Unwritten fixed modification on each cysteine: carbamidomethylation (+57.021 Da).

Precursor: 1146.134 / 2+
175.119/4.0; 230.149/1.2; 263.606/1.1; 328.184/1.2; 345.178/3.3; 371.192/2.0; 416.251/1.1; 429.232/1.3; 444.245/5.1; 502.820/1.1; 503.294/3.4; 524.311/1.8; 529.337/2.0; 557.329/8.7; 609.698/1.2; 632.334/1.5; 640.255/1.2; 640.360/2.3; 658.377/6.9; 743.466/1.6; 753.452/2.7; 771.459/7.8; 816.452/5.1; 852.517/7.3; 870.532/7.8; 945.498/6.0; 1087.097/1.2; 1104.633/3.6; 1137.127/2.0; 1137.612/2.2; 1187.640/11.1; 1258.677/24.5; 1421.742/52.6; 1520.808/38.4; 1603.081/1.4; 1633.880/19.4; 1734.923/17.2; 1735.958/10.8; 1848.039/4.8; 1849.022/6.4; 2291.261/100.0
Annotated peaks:
175.119  y1
230.149  b2
328.184  DVL internal
345.178  b3
416.251  a4
429.232  DVLT internal
444.245  b4
503.294  y4
529.337  a5
557.329  b5
632.334  y5
640.360  b6-18
658.377  b6
743.466  a7
753.452  b7-18
771.459  b7
816.452  y7
852.517  b8-18
870.532  b8
945.498  y8
1087.097  y19-17(2+)
1104.633  b10
1137.127  parent-18(2+)
1137.612  parent-17(2+)
1187.640  y10
1258.677  y11
1421.742  y12
1520.808  y13
1633.880  y14
1734.923  y15
1848.039  y16
2291.261  parent
Likeliest peptide: TKDVLTLVYANKEALENTIR [firm, 99%]
Chemical formula: C101H171N27O33 | Matched intensity: 93% | Backbone bonds with an ion: 14 of 19 | Protein: phosphoribosyl-AMP cyclohydrolase (hisI, A0A060HLE3)

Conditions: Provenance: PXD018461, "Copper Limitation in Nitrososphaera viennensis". Biological source: Nitrososphaera viennensis EN76. Sample conditions: strain: EN76; material: cells; treatment: copper limitation (TETA chelator); time: 13 days; extract: TRIzol protein extract. Digestion was done with trypsin. What were the spectra measured on? Q Exactive Plus. Note that fragments of known charge are reported as if singly charged.